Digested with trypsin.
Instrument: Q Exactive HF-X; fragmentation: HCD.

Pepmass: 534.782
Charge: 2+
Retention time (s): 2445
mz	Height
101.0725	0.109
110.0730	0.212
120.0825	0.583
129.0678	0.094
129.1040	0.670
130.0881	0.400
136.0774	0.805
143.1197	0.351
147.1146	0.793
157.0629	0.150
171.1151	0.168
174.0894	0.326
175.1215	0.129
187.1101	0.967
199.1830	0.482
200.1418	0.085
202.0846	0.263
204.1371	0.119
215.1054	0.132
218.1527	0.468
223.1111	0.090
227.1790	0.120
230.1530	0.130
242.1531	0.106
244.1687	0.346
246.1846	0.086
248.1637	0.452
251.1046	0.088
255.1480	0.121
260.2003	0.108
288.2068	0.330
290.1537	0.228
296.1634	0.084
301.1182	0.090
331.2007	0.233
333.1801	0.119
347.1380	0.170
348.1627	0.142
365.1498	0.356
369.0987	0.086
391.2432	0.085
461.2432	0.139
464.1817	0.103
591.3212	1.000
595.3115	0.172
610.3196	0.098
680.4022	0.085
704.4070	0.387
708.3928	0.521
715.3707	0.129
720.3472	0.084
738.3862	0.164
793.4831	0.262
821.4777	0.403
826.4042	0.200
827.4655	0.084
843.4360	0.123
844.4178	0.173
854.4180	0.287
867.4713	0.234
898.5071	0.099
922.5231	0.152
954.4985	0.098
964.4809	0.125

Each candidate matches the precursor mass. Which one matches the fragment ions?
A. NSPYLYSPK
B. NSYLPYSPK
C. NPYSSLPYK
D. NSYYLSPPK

NSYLPYSPK, candidate B.

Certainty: 90%
Identified fragments: [(129.10, "y1-H2O"), (130.09, "y1-NH3"), (136.08, "immonium Y"), (147.11, "y1"), (174.09, "a2"), (202.08, "b2"), (244.17, "y2"), (296.16, "y5²⁺"), (331.20, "y3"), (347.14, "b3-H2O"), (365.15, "b3"), (461.24, "internal SYLP"), (591.32, "y5"), (704.41, "y6"), (720.35, "b6-H2O"), (867.47, "y7"), (954.50, "y8")]